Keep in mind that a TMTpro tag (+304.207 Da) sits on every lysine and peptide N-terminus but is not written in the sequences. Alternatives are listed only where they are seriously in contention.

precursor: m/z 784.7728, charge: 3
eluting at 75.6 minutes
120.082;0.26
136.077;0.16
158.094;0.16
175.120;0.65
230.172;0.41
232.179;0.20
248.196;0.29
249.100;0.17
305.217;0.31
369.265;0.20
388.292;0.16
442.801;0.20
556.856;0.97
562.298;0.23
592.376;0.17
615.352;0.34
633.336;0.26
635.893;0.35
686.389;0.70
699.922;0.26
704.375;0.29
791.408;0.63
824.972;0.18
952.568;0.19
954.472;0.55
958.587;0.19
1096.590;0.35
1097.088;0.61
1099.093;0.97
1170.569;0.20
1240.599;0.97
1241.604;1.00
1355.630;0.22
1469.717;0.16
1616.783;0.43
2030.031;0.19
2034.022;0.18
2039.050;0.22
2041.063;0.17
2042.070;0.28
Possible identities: {"KFLDASQYSAAGGSSVR": "99%"}
PTMs: only the fixed ones
Molecular formula: C91[13C]14H168N24[15N]4O32
Calculated monoisotopic mass: 2351.2731 Da
Explained intensity: 56%
Backbone bonds with an ion: 12 of 16
Organism: Mus musculus
Neutral mass: 2351.297 Da
Stretches of unproven order: G12-V16
Fragment matches:
y13 M+1	1241.604
y13	1240.599
b4 2+	556.856
y1	175.120
y9	791.408
y10	954.472
b6 2+	635.893
intact tag	305.217
y8	704.375
y7	633.336
b7 2+	699.922
imm(F)	120.082
y6	562.298
y14	1355.630
b2 2+	442.801
b1 2+	369.265
b9 2+	824.972
b5 2+	592.376
imm(Y)	136.077
y1-NH3	158.094

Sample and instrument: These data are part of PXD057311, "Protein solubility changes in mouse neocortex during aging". Biological source: Mus musculus. Conditions of this sample: run type: fraction series; material: neocortex; fraction: basic pH fraction 30. Proteins were proteolysed with trypsin. Fragmentation: HCD; instrument: Orbitrap Exploris 480.